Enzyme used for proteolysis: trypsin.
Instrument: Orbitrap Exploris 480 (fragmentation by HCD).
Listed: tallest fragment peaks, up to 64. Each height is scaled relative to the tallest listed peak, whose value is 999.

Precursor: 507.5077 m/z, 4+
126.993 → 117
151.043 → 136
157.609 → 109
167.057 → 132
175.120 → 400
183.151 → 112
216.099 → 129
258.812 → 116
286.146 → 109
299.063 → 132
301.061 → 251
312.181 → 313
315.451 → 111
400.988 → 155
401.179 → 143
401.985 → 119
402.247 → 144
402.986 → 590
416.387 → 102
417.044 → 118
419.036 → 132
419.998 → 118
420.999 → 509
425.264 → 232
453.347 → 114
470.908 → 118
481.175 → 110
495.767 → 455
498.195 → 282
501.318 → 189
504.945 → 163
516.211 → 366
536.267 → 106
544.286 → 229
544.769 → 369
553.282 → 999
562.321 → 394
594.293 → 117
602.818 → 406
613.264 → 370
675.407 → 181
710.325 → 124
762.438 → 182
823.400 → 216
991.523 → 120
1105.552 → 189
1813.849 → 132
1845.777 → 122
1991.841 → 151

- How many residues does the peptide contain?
  Number of residues: 19.

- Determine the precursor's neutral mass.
  Mass (neutral) 2026.002 Da, computed as (m/z − 1.00728) × 4.

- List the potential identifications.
  - TNGQDPPLVDGNGSLHLHR (0.99)

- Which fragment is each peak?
  175.120 [y1], 312.181 [y2], 425.264 [y3], 562.321 [y4], 675.407 [y5], 762.438 [y6], 495.767 [y9++], 1105.552 [y10], 553.282 [y10++], 602.818 [y11++], 216.099 [b2], 401.179 [b4], 516.211 [b5], 613.264 [b6], 823.400 [b8], 544.769 [y10-NH3++], 498.195 [b5-H2O]

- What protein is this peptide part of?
  Two-component response regulator-like APRR1 (APRR1, Q9LKL2), residues 281 to 299 (other genes whose proteins hold it: 1).

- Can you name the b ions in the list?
  b2, b4, b5, b6 and b8.

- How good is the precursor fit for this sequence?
  Theoretical m/z = 507.5068, thus error = +1.8 ppm.